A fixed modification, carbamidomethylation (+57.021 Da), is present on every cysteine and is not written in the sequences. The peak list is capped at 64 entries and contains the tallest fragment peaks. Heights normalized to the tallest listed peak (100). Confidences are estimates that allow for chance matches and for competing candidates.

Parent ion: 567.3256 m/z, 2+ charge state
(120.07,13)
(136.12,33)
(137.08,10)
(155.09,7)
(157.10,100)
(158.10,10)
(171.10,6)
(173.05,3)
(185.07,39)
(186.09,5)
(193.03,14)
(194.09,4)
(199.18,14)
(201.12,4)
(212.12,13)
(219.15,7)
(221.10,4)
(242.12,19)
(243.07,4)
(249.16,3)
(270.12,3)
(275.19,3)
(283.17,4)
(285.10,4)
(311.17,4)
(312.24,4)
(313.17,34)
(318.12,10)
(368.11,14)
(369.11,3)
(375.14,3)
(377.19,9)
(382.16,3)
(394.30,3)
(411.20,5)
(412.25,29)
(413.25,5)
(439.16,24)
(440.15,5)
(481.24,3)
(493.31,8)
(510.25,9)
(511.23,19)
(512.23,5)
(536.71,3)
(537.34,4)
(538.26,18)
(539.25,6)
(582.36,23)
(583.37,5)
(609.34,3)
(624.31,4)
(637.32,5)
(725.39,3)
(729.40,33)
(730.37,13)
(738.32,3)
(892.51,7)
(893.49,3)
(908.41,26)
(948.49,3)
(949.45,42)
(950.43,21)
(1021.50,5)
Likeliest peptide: ALGYFAVVTGK[Label:13C(6)15N(2)]
Probability: 99%
PTMs: a heavy SILAC label on K11
Precursor mass error: -0.5 ppm
Cleavages seen: 9 of 10
Protein: Dynamin-like GTPase OPA1, mitochondrial (OPA1, O60313)
Organism: Homo sapiens
Precursor neutral mass: 1132.637 Da
Order not shown by the fragments: A1-L2
Peak annotations:
(120.07,13) "imm. F"
(136.12,33) "imm. Y"
(137.08,10) "?"
(155.09,7) "y1"
(157.10,100) "a2"
(158.10,10) "?"
(171.10,6) "?"
(173.05,3) "?"
(185.07,39) "b2"
(186.09,5) "?"
(193.03,14) "?"
(194.09,4) "?"
(199.18,14) "?"
(201.12,4) "?"
(212.12,13) "y2"
(219.15,7) "?"
(221.10,4) "?"
(242.12,19) "b3"
(243.07,4) "?"
(249.16,3) "?"
(270.12,3) "?"
(275.19,3) "?"
(283.17,4) "?"
(285.10,4) "?"
(311.17,4) "?"
(312.24,4) "?"
(313.17,34) "y3"
(318.12,10) "?"
(368.11,14) "?"
(369.11,3) "?"
(375.14,3) "?"
(377.19,9) "a4"
(382.16,3) "?"
(394.30,3) "y4-H2O"
(411.20,5) "?"
(412.25,29) "y4"
(413.25,5) "y4+i"
(439.16,24) "?"
(440.15,5) "?"
(481.24,3) "?"
(493.31,8) "y5-H2O"
(510.25,9) "?"
(511.23,19) "y5"
(512.23,5) "y5+i"
(536.71,3) "?"
(537.34,4) "?"
(538.26,18) "?"
(539.25,6) "?"
(582.36,23) "y6"
(583.37,5) "y6+i"
(609.34,3) "?"
(624.31,4) "?"
(637.32,5) "?"
(725.39,3) "?"
(729.40,33) "y7"
(730.37,13) "y7+i"
(738.32,3) "?"
(892.51,7) "y8"
(893.49,3) "y8+i"
(908.41,26) "?"
(948.49,3) "?"
(949.45,42) "y9"
(950.43,21) "y9+i"
(1021.50,5) "?"

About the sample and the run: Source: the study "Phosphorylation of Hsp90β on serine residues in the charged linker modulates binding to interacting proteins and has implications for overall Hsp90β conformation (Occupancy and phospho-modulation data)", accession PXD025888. Sample species: Homo sapiens. MS/MS acquired on Orbitrap Fusion. Fragments were measured at unit resolution, so match them within 0.5 m/z.